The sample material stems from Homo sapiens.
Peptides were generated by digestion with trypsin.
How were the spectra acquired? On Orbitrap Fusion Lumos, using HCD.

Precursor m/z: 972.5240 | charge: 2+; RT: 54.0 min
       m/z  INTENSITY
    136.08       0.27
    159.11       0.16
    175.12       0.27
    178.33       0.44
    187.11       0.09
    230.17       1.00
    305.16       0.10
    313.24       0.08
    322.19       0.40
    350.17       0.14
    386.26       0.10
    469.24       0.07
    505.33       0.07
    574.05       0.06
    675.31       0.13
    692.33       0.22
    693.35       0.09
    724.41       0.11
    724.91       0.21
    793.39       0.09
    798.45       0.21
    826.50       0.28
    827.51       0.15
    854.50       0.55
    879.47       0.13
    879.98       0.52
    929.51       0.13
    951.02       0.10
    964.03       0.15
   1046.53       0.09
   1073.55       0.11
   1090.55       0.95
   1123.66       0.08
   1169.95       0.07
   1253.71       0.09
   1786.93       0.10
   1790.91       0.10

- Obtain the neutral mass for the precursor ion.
  Multiplying (m/z − 1.00728) by 2 gives a neutral mass of 1943.033 Da.

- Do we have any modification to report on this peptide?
  Yes. Modification entry: a TMT 6/10/11-plex tag on K5.

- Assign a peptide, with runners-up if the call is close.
  SVYFK[TMT6plex]PSLTPSGEFR
Assignment confidence: almost certain, 99%

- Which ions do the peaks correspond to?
  Imm-Y at 136.08, a2 at 159.11, y1 at 175.12, b2 at 187.11, intact tag at 230.17, y2-NH3 at 305.16, y2 at 322.19, b3 at 350.17, internal-FK[TMT6plex] at 505.33, y6-NH3 at 675.31, y6 at 692.33, y11 2+ at 724.41, y7 at 793.39, a5 at 826.50, b5 at 854.50, y13 2+ at 879.47, y10 at 1090.55

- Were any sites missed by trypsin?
  No missed sites.

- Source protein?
  Nuclear pore complex protein Nup153 (NUP153, P49790), residues 380 to 394.

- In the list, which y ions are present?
  y1, y2, y6, y7, y10, y11 and y13.